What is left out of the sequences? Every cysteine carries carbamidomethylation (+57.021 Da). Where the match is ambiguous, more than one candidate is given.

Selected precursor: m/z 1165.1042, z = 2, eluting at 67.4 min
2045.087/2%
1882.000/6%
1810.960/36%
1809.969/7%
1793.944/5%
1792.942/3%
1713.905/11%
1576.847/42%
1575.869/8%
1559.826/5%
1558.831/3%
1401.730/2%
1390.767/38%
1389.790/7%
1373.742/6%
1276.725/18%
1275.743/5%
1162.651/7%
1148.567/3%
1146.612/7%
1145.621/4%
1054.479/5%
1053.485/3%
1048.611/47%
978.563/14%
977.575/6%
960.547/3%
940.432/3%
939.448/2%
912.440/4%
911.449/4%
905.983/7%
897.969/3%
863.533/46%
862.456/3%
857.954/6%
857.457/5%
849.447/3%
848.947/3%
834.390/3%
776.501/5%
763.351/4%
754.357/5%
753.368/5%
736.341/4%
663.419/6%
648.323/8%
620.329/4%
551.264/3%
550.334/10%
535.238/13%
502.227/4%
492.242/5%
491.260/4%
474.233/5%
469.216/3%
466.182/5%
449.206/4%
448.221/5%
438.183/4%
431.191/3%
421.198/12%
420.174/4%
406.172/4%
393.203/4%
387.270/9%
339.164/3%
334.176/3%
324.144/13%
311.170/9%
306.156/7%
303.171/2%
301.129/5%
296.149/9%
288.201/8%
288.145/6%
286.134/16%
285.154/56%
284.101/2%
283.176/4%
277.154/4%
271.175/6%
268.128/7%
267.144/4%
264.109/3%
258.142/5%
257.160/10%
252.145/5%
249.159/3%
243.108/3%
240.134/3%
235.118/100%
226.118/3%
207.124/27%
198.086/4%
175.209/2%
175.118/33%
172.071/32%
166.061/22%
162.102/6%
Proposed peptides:
  NGIYAPHWNNNANSLLYVIR [high]
Modified residues: none | Mass error: +7.5 ppm | Matched intensity: 75% | Bonds covered: 18 of 19 | Neutral mass: 2328.194 Da | Residues whose order the peaks leave open: N1-G2
Identified fragments:
ion	m/z
y1	175.118
y2	288.201
y3	387.270
y4	550.334
y5	663.419
y6	776.501
y7	863.533
y8	977.575
y9	1048.611
y10	1162.651
y11	1276.725
y12	1390.767
y13	1576.847
y14	1713.905
y14^2	857.457
y15	1810.960
y15^2	905.983
y16	1882.000
b2	172.071
b3	285.154
b4	448.221
b7	753.368
b8	939.448
b9	1053.485
y2-17	271.175
y8-17	960.547
y10-17	1145.621
y12-17	1373.742
y13-18	1558.831
y13-17	1559.826
y14-17^2	848.947
y15-18	1792.942
y15-17	1793.944
b3-18	267.144
b3-17	268.128
b4-17	431.191
b5-17	502.227
b7-17	736.341
a3	257.160
a8	911.449
int PH-28	207.124
int PH	235.118
int IY-28	249.159
int IY	277.154
int HW-28	296.149
int WN	301.129
int APH	306.156
int HW	324.144
int GIY	334.176
int PHW	421.198
int YAPH	469.216
int PHWN	535.238
y14-17^2+i	849.447
y14^2+i	857.954

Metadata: For digestion, trypsin was used. Fragment ions were generated by HCD.